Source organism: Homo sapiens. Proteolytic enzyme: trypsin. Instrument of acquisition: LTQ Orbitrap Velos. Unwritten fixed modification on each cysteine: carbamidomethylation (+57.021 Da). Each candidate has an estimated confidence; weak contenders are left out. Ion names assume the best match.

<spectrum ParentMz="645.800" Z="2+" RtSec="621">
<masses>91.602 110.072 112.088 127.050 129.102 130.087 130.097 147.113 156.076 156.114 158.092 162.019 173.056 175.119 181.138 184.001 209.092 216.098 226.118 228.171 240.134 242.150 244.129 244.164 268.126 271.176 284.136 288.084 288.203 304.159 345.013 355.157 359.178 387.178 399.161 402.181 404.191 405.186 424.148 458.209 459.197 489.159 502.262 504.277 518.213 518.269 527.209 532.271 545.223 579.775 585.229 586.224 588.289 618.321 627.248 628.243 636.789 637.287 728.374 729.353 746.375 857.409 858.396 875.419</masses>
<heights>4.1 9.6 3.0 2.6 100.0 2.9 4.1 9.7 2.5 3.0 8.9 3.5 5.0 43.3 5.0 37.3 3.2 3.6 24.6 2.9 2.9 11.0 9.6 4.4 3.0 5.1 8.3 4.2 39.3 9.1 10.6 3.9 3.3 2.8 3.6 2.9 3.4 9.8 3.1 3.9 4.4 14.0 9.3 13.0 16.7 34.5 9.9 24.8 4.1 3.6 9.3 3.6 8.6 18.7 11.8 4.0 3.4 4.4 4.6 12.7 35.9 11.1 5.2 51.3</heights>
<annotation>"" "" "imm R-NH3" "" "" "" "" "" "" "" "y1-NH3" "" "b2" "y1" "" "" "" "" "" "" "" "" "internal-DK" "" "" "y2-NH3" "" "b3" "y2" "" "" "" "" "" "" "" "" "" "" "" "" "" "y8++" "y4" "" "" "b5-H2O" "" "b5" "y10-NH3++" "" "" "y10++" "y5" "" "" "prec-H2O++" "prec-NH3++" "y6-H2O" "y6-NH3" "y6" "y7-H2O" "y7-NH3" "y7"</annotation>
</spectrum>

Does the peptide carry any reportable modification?
No, none to report.

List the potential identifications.
- DGDKEQNSELR: 99%